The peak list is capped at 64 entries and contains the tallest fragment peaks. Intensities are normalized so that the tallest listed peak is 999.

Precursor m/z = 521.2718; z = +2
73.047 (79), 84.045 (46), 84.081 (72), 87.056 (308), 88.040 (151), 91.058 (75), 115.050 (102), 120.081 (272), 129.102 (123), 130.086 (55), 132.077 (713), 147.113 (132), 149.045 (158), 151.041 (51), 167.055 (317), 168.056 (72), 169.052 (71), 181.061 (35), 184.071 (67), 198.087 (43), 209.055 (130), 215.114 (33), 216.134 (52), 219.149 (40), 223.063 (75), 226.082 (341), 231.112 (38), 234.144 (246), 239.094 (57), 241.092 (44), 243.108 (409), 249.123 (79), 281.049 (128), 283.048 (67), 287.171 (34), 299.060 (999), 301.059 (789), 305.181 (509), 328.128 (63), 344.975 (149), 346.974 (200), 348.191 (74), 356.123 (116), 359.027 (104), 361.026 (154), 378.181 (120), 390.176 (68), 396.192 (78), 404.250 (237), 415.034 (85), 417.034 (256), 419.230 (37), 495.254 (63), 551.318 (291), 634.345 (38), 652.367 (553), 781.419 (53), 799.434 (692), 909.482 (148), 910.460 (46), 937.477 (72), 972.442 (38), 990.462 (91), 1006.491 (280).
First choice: NQFTFVASK (almost certain, 99%)
Error: -0.0 ppm | Bond coverage: 7 of 8 | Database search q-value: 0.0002 | Stretches of unproven order: N1-Q2
Explained peaks:
* 84.045 = immonium Q-NH3
* 84.081 = immonium K-NH3
* 87.056 = a1
* 120.081 = immonium F
* 129.102 = y1-H2O
* 130.086 = y1-NH3
* 147.113 = y1
* 215.114 = a2
* 216.134 = y2-H2O
* 226.082 = b2-NH3
* 231.112 = internal-FT-H2O
* 234.144 = y2
* 243.108 = b2
* 249.123 = internal-FT
* 287.171 = y3-H2O
* 305.181 = y3
* 348.191 = internal-TFV
* 378.181 = internal-FTF-H2O
* 390.176 = b3
* 396.192 = internal-FTF
* 404.250 = y4
* 419.230 = internal-TFVA
* 551.318 = y5
* 652.367 = y6
* 781.419 = y7-H2O
* 799.434 = y7
* 909.482 = y8-H2O
* 910.460 = y8-NH3

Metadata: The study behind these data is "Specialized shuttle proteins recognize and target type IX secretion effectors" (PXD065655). Source organism: Flavobacterium johnsoniae. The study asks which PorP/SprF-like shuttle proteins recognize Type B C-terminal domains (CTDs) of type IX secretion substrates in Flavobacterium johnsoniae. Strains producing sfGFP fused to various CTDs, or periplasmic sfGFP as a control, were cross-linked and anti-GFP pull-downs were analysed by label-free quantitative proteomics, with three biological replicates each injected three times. Experimental condition: strain: CJ1827 (streptomycin-resistant derivative of ATCC 17061); material: cell lysate; medium: Casitone Yeast Extract (CYE); extract: anti-GFP co-immunoprecipitation after DSSO cross-linking. The protease here was trypsin. Measured on Q Exactive Plus. Where isotope peaks gave a fragment's charge, it was converted to its singly charged m/z.